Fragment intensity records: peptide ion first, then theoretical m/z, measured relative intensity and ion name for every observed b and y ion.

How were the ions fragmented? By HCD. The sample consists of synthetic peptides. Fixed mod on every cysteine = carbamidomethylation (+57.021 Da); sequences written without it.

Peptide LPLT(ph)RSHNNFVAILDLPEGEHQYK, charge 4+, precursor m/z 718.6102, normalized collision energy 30
147.113 = 90 = y1;
211.144 = 170 = b2;
310.176 = 30 = y2;
324.228 = 50 = b3;
381.182 = 40 = y6++;
438.235 = 30 = y3;
494.230 = 990 = y8++;
500.242 = 40 = b8++;
550.772 = 120 = y9++;
557.264 = 70 = b9++;
575.294 = 80 = y4;
608.286 = 40 = y10++;
630.798 = 210 = b10++;
680.332 = 290 = b11++;
704.361 = 40 = b18+++;
715.851 = 800 = b12++;
721.370 = 40 = y12++;
756.888 = 80 = y13++;
761.358 = 250 = y6;
772.393 = 540 = b13++;
806.422 = 60 = y14++;
828.935 = 200 = b14++;
885.434 = 130 = b7;
886.448 = 1000 = b15++;
890.400 = 180 = y7;
942.990 = 140 = b16++;
987.453 = 820 = y8;
999.477 = 100 = b8;
1215.564 = 50 = y10;
1328.648 = 40 = y11

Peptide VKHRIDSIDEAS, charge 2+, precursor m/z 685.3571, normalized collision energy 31
106.050 = 90 = y1;
177.087 = 140 = y2;
228.171 = 110 = b2;
306.130 = 10 = y3;
365.230 = 10 = b3;
375.224 = 20 = b6++;
418.741 = 50 = b7++;
421.157 = 20 = y4;
475.283 = 70 = b8++;
521.331 = 70 = b4;
532.796 = 700 = b9++;
571.775 = 60 = y10++;
597.317 = 1000 = b10++;
632.836 = 790 = b11++;
634.415 = 40 = b5;
635.823 = 60 = y11++;
749.442 = 220 = b6;
836.474 = 80 = b7;
949.558 = 230 = b8;
1005.485 = 80 = y9;
1064.585 = 330 = b9;
1142.544 = 300 = y10;
1193.627 = 270 = b10

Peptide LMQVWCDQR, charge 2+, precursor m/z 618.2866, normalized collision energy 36
175.119 = 130 = y1;
245.132 = 170 = b2;
303.178 = 1000 = y2;
373.190 = 250 = b3;
382.661 = 30 = y5++;
418.204 = 110 = y3;
472.259 = 10 = b4;
578.235 = 360 = y4;
764.314 = 950 = y5;
863.383 = 610 = y6;
991.441 = 450 = y7;
1122.482 = 70 = y8

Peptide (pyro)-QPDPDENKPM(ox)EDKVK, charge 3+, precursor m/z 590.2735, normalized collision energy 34
147.113 = 370 = y1;
209.092 = 1000 = b2;
246.181 = 170 = y2;
324.119 = 260 = b3;
374.276 = 160 = y3;
383.194 = 20 = y6++;
421.172 = 60 = b4;
431.721 = 210 = y7++;
489.303 = 70 = y4;
495.768 = 150 = y8++;
536.199 = 90 = b5;
552.790 = 280 = y9++;
617.311 = 250 = y10++;
674.824 = 560 = y11++;
723.351 = 630 = y12++;
765.381 = 50 = y6;
780.864 = 100 = y13++;
862.434 = 570 = y7;
990.529 = 30 = y8

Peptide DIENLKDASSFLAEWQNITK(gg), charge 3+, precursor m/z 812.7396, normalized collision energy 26
229.118 = 70 = b2;
261.156 = 610 = y1;
358.161 = 30 = b3;
362.203 = 1000 = y2;
472.204 = 50 = b4;
475.287 = 110 = y3;
537.259 = 30 = b10++;
585.288 = 120 = b5;
589.330 = 200 = y4;
608.820 = 30 = y9++;
610.793 = 100 = b11++;
667.335 = 150 = b12++;
702.854 = 110 = b13++;
717.389 = 120 = y5;
767.375 = 60 = b14++;
828.410 = 50 = b7;
860.415 = 70 = b15++;
899.447 = 80 = b8;
903.468 = 330 = y6;
924.444 = 40 = b16++;
981.466 = 130 = b17++;
986.479 = 80 = b9;
1032.511 = 230 = y7;
1038.008 = 220 = b18++;
1073.511 = 160 = b10;
1103.548 = 350 = y8;
1104.550 = 180 = y18++;
1216.632 = 60 = y9;
1220.579 = 300 = b11;
1333.663 = 110 = b12;
1404.701 = 70 = b13;
1533.743 = 160 = b14

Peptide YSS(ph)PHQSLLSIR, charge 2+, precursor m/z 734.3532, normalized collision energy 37
175.119 = 160 = y1;
251.103 = 10 = b2;
288.203 = 30 = y2;
375.235 = 100 = y3;
477.280 = 280 = y8++;
488.319 = 90 = y4;
525.806 = 190 = y9++;
601.403 = 80 = y5;
688.435 = 400 = y6;
816.494 = 1000 = y7;
953.553 = 210 = y8;
1050.605 = 250 = y9

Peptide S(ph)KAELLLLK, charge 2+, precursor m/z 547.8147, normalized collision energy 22
147.113 = 230 = y1;
260.197 = 190 = y2;
296.101 = 40 = b2;
373.281 = 110 = y3;
464.315 = 130 = y8++;
486.365 = 80 = y4;
496.180 = 40 = b4;
599.449 = 90 = y5;
722.348 = 70 = b6;
728.492 = 430 = y6;
799.529 = 1000 = y7;
835.432 = 90 = b7;
948.517 = 110 = b8

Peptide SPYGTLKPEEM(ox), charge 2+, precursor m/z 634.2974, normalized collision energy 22
166.053 = 356 = y1;
185.092 = 339 = b2;
295.096 = 119 = y2;
348.155 = 373 = b3;
405.177 = 186 = b4;
432.213 = 17 = y7++;
506.225 = 237 = b5;
521.191 = 661 = y4;
542.255 = 441 = y9++;
551.774 = 102 = b10++;
590.781 = 695 = y10++;
619.309 = 254 = b6;
649.286 = 542 = y5;
747.404 = 322 = b7;
762.370 = 424 = y6;
844.456 = 17 = b8;
863.418 = 339 = y7;
920.439 = 1000 = y8;
973.499 = 169 = b9;
1083.503 = 576 = y9;
1102.542 = 305 = b10

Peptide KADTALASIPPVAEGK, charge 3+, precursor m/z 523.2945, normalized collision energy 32
204.134 = 60 = y2;
300.671 = 90 = y6++;
315.166 = 30 = b3;
333.177 = 20 = y3;
336.190 = 20 = b7++;
349.198 = 580 = y7++;
379.706 = 20 = b8++;
404.214 = 70 = y4;
487.251 = 110 = b5;
503.282 = 30 = y5;
600.335 = 460 = y6;
671.372 = 120 = b7;
697.388 = 1000 = y7;
758.404 = 280 = b8;
810.472 = 20 = y8;
871.488 = 80 = b9;
897.504 = 10 = y9